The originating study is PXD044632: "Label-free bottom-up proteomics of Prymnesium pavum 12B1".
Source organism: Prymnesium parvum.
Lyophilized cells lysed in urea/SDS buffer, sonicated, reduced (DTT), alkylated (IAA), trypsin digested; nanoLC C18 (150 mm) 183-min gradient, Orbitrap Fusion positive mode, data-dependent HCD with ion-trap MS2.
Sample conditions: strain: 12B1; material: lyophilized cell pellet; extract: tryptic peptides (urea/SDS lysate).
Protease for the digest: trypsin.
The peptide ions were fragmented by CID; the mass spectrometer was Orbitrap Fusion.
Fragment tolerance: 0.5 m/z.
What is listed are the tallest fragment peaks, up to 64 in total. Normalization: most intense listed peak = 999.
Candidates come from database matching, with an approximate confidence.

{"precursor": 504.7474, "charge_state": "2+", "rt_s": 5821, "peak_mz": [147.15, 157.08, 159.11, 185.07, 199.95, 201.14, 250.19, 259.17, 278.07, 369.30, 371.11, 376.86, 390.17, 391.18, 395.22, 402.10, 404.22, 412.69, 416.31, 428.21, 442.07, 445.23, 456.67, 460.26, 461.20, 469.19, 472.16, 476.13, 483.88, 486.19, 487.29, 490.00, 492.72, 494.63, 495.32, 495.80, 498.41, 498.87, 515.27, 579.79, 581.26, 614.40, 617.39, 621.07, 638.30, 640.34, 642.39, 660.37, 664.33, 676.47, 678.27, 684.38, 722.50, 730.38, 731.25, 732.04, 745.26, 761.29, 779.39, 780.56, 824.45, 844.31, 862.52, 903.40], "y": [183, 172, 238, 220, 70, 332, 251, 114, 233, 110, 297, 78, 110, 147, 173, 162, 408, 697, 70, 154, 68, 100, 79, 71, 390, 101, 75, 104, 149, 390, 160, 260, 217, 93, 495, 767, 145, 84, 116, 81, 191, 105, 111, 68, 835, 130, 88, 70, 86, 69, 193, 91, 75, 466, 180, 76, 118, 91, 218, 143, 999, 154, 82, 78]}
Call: SPWGWFTK (high, 99%)
Mods: none
Elemental formula: C51H65N11O11
Explained intensity: 45%
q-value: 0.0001
From protein: Large ribosomal subunit protein uL2m (AB1Y20_018095, A0AB34JM54)
Measured neutral mass: 1007.480 Da
Assigned peaks: 824.45 -> y6, 638.30 -> y5, 495.80 -> p-H2O 2+, 412.69 -> y6 2+, 461.20 -> y7 2+, 371.11 -> b3, 159.11 -> imm W, 185.07 -> b2, 581.26 -> y4, 147.15 -> y1, 395.22 -> y3, 157.08 -> a2, 428.21 -> b4, 844.31 -> b7-H2O, 614.40 -> b5, 761.29 -> b6, 903.40 -> y7-H2O